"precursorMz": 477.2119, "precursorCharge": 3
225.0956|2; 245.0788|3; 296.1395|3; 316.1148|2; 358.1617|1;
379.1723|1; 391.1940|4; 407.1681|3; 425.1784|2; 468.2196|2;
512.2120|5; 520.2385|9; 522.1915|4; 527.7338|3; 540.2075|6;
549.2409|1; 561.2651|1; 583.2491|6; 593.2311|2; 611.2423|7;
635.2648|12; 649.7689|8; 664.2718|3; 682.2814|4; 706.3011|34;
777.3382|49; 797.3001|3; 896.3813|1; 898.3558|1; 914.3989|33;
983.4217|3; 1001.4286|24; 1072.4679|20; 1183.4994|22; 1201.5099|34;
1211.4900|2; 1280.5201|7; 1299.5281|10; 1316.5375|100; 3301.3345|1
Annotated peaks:
- 245.08: internal DE
- 316.11: internal DEA
- 358.16: b3
- 391.19: y3
- 425.18: internal EASH
- 520.24: y4
- 527.73: y10-H2O++
- 635.26: y5
- 649.77: y12-H2O++
- 706.30: y6
- 777.34: y7
- 896.38: y8-H2O
- 914.40: y8
- 983.42: y9-H2O
- 1001.43: y9
- 1072.47: y10
- 1183.50: y11-H2O
- 1201.51: y11
- 1316.54: y12
First choice: LDEASHAADESER - 99%
Mods: none
Formula: C56H88N18O26
Calculated monoisotopic mass: 1428.6117 Da
Error: +1.5 ppm
Bonds covered: 10 of 12
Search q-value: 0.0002
Measured neutral mass: 1428.614 Da
Order not shown by the fragments: S11-R13

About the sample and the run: Sample origin: Adineta vaga. Sample conditions: material: whole animal soluble protein extract. The protease here was trypsin. Acquisition was done on timsTOF Pro.